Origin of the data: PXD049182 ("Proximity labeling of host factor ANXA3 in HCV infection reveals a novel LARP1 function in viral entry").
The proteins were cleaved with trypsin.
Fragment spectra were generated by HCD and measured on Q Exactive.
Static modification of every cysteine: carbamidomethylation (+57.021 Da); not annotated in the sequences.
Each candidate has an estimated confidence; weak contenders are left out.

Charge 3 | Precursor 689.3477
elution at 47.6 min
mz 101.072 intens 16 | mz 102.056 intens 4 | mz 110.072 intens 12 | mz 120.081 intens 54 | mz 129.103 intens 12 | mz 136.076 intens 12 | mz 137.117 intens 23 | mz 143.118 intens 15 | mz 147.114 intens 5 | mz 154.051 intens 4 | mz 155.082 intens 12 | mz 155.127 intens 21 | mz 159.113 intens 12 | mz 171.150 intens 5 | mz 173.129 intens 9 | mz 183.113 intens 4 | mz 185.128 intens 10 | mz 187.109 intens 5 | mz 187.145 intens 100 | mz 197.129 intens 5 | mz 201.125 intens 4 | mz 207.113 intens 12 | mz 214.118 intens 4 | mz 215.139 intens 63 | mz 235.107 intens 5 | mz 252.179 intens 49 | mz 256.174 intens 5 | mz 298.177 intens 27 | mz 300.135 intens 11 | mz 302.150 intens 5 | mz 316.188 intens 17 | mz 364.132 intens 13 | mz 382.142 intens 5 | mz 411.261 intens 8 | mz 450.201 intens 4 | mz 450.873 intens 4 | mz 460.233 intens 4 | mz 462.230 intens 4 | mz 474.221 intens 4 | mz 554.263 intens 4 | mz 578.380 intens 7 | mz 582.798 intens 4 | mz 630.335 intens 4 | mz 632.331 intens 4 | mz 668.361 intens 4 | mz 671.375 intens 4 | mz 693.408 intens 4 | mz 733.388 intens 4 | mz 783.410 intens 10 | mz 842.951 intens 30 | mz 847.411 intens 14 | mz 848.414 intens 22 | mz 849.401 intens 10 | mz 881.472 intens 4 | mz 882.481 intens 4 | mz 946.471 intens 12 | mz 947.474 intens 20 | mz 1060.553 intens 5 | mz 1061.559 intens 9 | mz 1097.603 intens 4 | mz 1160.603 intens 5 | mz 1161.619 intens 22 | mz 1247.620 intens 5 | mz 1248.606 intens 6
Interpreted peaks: y1 +K[Label:13C(6)15N(2)] 155.127 | y2 +P 252.179 | y5 +VNL 578.380 | y6 +D 693.408 | y10 1061.559 | y12 +GE 1247.620 | y16^2 842.951 | b2 +FS 235.107 | b3 +M[Oxidation] 382.142 | y1-H2O 137.117 | b3-H2O 364.132 | a2 207.113 | int PGF 302.150 | imm(E) 102.056 | imm(F) 120.081
Possible peptides: {"FSM[Oxidation]PGFK[Label:13C(6)15N(2)]GEGPDVDVNLPK[Label:13C(6)15N(2)]": "90%"}
Chemical formula: C80[13C]12H140N18[15N]4O29S
Cleavages seen: 8 of 18
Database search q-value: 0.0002
Source protein: Neuroblast differentiation-associated protein AHNAK (AHNAK, Q09666)
Order not shown by the fragments: F1-S2, P4-K7, G8-E9, G10-V13, V15-L17